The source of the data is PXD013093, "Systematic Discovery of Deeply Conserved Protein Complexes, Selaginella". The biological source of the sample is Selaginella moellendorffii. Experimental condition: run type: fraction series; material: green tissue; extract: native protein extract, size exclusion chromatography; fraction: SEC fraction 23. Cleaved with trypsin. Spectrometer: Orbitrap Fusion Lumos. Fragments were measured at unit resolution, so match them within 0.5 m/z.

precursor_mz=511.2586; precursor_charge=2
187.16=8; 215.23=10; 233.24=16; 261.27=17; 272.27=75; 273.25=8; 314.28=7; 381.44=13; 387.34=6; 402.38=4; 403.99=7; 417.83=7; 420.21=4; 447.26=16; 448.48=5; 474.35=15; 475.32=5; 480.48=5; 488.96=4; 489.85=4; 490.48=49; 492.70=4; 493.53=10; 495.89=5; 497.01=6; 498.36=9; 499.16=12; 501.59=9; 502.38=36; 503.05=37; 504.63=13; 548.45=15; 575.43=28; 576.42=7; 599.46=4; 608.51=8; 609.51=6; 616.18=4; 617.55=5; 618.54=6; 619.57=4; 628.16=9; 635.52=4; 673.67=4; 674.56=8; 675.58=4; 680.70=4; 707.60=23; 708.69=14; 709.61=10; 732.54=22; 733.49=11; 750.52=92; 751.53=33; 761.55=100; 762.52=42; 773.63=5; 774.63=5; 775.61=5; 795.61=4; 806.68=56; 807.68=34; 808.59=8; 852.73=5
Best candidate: LFWTSDPR, almost certain, 99%
Formula: C48H68N12O13
Theoretical neutral mass: 1020.5029 Da
Share of listed intensity explained: 54%
Bonds covered: 5 of 7
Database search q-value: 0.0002
Protein: phenylalanine--tRNA ligase (SELMODRAFT_165422, D8QUH7)
Position in protein: 307-314
Species: Selaginella moellendorffii
Measured neutral mass: 1020.503 Da
Peak labels:
  233.24 a2
  261.27 b2
  272.27 y2
  381.44 y6++
  387.34 y3
  447.26 b3
  474.35 y4
  475.32 y4 isotope
  502.38 prec-H2O++
  548.45 b4
  575.43 y5
  576.42 y5 isotope
  635.52 b5
  732.54 b6-H2O
  733.49 b6-H2O isotope
  750.52 b6
  751.53 b6 isotope
  761.55 y6
  762.52 y6 isotope